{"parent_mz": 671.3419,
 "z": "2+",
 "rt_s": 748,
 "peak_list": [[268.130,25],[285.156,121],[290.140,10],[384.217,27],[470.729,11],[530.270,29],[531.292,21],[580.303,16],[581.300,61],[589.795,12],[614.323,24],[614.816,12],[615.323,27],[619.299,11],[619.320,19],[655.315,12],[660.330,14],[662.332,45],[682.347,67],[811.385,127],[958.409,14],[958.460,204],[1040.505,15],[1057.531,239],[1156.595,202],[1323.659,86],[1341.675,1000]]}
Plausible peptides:
#1 NAVVFETYKDR (prob. 99%)
Monoisotopic mass: 1340.6725 Da
Precursor error: -2.4 ppm
Bonds covered: 8 of 10
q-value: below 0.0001
Source protein: Putative lipoprotein (Amuc_2001, B2UP41)
Taxon: Akkermansia muciniphila
Precursor neutral mass: 1340.669 Da
Peaks accounted for: y2 at 290.140, y4 at 581.300, y5 at 682.347, y6 at 811.385, y7 at 958.460, y8 at 1057.531, y9 at 1156.595, y10²⁺ at 614.323, b3 at 285.156, b4 at 384.217, b5 at 531.292, b6 at 660.330, y7-H2O²⁺ at 470.729, y8-NH3 at 1040.505, b3-NH3 at 268.130, parent-H2O²⁺ at 662.332, parent at 1341.675

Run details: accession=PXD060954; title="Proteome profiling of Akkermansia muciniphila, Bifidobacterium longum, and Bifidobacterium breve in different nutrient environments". The origin of the sample is Akkermansia muciniphila ATCC BAA-835. Experimental condition: strain: ATCC BAA-835; treatment: monoculture; medium: BHI base medium; material: cell pellet; time: 24 h. Proteolysis: trypsin. Acquisition was done on timsTOF Pro.